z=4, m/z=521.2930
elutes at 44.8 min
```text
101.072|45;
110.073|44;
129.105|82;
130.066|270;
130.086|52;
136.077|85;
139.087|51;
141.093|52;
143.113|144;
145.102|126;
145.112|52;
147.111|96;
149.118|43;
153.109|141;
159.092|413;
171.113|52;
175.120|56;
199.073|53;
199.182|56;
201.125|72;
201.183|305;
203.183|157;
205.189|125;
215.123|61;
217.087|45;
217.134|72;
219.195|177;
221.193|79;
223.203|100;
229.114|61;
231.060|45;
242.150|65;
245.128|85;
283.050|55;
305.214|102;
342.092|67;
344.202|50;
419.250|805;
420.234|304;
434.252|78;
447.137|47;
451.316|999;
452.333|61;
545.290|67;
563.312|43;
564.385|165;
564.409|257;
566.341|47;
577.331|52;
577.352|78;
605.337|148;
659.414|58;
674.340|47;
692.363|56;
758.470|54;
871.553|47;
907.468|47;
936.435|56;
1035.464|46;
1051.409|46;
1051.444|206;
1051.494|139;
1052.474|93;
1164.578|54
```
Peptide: (itraq8)-NWSEDDLQLLIK(itraq8), probability 98%
Modifications: an iTRAQ 8-plex tag on the N-terminus and an iTRAQ 8-plex tag on K12
Elemental formula: C80[13C]14H152N22[15N]2O28
Explained intensity: 40%
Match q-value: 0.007
From protein: DnaJ homolog subfamily C member 2 (DNAJC2, A0ABI7XUT0)
Residues: 455-466
Taxon: Felis catus
Order taken from the database: E4-D5, L7-L10
Fragment assignments: y1 +K(itraq8) at 451.32 | y2 +I at 564.41 | b1 +(itraq8)-N at 419.25 | b2 +W at 605.34 | b3 +S at 692.36 | b5 +ED at 936.44 | b6 +D at 1051.44 | b3-H2O at 674.34 | a2 at 577.33 | SEDD internal at 447.14 | imm. W at 159.09

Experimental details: The sample is from Felis catus. Sample details: time: 7 days post-infection. The proteins were cleaved with trypsin. Data were collected on TripleTOF 5600.